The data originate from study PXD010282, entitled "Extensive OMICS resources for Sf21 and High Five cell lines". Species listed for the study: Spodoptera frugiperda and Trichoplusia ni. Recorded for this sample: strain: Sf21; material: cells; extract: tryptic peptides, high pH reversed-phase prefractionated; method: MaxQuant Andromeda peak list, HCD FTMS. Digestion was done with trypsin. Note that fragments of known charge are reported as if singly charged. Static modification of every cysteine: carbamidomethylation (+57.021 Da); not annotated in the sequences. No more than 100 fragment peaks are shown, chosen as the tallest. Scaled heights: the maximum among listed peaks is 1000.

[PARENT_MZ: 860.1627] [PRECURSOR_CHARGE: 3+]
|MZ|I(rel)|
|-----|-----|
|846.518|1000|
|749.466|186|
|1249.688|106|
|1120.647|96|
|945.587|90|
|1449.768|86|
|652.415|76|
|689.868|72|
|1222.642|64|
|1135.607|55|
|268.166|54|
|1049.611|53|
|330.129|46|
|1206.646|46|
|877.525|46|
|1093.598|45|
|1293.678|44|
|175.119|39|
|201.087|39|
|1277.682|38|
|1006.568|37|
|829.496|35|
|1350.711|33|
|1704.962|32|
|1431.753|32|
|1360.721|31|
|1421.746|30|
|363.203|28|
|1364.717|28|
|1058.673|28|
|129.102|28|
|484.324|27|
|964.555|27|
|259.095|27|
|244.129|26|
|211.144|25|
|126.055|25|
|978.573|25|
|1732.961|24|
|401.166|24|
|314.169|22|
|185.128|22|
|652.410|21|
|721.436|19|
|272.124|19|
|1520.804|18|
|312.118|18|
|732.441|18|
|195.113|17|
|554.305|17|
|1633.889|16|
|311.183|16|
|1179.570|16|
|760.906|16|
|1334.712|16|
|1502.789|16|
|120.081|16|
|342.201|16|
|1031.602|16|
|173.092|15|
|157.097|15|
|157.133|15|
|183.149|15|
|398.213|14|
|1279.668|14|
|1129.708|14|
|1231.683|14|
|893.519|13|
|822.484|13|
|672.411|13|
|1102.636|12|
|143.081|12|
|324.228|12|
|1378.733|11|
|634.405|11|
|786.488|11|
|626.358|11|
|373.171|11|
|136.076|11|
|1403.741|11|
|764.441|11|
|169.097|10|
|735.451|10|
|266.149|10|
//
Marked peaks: 175.119 (y1+), 484.324 (y4+), 652.415 (y6+), 749.466 (y7+), 846.518 (y8+), 945.587 (y9+), 1058.673 (y10+), 1129.708 (y11+), 964.555 (y19++), 157.097 (b2+), 244.129 (b3+), 554.305 (b6+), 764.441 (b8+), 877.525 (b9+), 978.573 (b10+), 1049.611 (b11+), 1120.647 (b12+), 1249.688 (b13+), 1378.733 (b14+), 689.868 (b14++), 1449.768 (b15+), 1520.804 (b16+), 760.906 (b16++), 1633.889 (b17+), 1732.961 (b18+), 732.441 (y7-NH3+), 829.496 (y8-NH3+), 1031.602 (b11-H2O+), 1102.636 (b12-H2O+), 1231.683 (b13-H2O+), 1360.721 (b14-H2O+), 1431.753 (b15-H2O+), 1502.789 (b16-H2O+), 129.102 (a2+), 1704.962 (a18+), 143.081 (int. AA), 157.133 (int. AL-CO), 169.097 (int. PA), 173.092 (int. TA), 183.149 (int. PL-CO), 185.128 (int. AL), 195.113 (int. PP), 201.087 (int. AE), 211.144 (int. PL), 259.095 (int. EE), 266.149 (int. PPA), 272.124 (int. AAE), 311.183 (int. PGR), 312.118 (int. AEE-H2O), 324.228 (int. PLL), 330.129 (int. AEE), 363.203 (int. PPPA), 373.171 (int. TAAE), 398.213 (int. SPGR), 401.166 (int. AAEE), 634.405 (int. PGRPLL)
Best match: GVSPGRPLLTAAEEAALVPPPAPLVR
Match confidence: near certain
Mods: none | Error: +0.8 ppm | Intensity explained: 79% | Backbone bonds with an ion: 19 of 25 | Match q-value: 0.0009 | Precursor neutral mass: 2577.466 Da | Residues whose order the peaks leave open: G1-V2, P4-R6, P21-A22, P23-V25